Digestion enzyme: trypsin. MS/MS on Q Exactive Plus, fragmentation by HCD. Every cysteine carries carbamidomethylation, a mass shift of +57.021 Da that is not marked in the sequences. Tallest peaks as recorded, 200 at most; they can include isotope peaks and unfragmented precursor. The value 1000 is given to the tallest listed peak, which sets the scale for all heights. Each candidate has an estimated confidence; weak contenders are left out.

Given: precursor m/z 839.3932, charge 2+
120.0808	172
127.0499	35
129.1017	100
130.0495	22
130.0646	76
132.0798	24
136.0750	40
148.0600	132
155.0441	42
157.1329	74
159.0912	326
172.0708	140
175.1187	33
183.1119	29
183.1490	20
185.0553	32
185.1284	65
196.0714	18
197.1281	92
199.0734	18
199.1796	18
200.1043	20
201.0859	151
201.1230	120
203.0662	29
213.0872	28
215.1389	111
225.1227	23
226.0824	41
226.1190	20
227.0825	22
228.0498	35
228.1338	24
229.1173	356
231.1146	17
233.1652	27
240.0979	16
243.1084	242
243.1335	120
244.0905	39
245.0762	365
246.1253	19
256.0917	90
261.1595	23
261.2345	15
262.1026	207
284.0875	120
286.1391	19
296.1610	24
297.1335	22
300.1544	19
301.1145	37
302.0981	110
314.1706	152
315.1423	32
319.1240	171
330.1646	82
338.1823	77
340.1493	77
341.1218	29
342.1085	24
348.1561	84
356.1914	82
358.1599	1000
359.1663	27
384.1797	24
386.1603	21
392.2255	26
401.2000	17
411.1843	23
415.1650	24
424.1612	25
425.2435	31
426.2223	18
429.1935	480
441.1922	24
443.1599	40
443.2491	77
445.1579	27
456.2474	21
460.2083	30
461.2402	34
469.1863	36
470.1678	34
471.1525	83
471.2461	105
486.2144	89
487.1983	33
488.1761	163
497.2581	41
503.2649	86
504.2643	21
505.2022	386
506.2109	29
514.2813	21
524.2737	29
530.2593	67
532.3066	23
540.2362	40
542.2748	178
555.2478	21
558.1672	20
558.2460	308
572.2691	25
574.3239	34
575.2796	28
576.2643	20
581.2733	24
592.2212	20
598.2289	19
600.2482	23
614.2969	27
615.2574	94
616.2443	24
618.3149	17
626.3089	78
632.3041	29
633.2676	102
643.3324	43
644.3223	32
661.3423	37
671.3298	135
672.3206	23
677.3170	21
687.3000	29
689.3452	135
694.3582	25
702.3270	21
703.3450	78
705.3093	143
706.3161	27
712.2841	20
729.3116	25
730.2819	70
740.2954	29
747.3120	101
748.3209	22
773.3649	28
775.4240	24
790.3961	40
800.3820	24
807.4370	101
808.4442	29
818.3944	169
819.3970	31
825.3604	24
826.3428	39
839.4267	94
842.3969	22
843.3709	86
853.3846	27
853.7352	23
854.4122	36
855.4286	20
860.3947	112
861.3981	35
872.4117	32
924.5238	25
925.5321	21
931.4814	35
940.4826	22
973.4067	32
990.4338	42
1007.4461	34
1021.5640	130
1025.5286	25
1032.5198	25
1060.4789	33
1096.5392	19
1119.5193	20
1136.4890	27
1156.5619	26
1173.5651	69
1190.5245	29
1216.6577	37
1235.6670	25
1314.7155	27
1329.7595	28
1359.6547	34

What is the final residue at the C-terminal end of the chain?
Glutamate, i.e. E.

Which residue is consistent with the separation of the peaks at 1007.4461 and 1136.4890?
Here the gap is 129.0429, a match for glutamate (E) with its residue mass of 129.0426.

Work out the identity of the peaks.
148.0600 y1; 262.1026 y2; 319.1240 y3; 505.2022 y4; 633.2676 y5; 747.3120 y6; 860.3947 y7; 1007.4461 y8; 1136.4890 y9; 229.1173 b2; 358.1599 b3; 471.2461 b4; 542.2748 b5; 671.3298 b6; 818.3944 b7; 931.4814 b8; 1173.5651 b10; 1359.6547 b11; 130.0495 y1-H2O; 244.0905 y2-H2O; 245.0762 y2-NH3; 301.1145 y3-H2O; 302.0981 y3-NH3; 487.1983 y4-H2O; 488.1761 y4-NH3; 615.2574 y5-H2O; 616.2443 y5-NH3; 730.2819 y6-NH3; 843.3709 y7-NH3; 990.4338 y8-NH3; 1190.5245 y10-NH3; 340.1493 b3-H2O; 524.2737 b5-H2O; 800.3820 b7-H2O; 1156.5619 b10-NH3; 201.1230 a2; 330.1646 a3; 443.2491 a4; 643.3324 a6; 790.3961 a7; 157.1329 int IA-CO; 172.0708 int GN; 185.1284 int IA; 201.0859 int AE; 215.1389 int EI-CO; 225.1227 int EI-H2O; 228.1338 int LN; 233.1652 int FL-CO; 243.1084 int NQ; 243.1335 int EI; 261.1595 int FL; 296.1610 int EIA-H2O; 314.1706 int EIA; 315.1423 int QW; 348.1561 int AEF; 356.1914 int LNQ; 429.1935 int DEIA; 461.2402 int IAEF; 120.0808 imm F; 159.0912 imm W; 359.1663 b3 M+1; 748.3209 y6 M+1; 819.3970 b7 M+1; 861.3981 y7 M+1

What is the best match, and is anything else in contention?
IDEIAEFLNQWGNE (99%)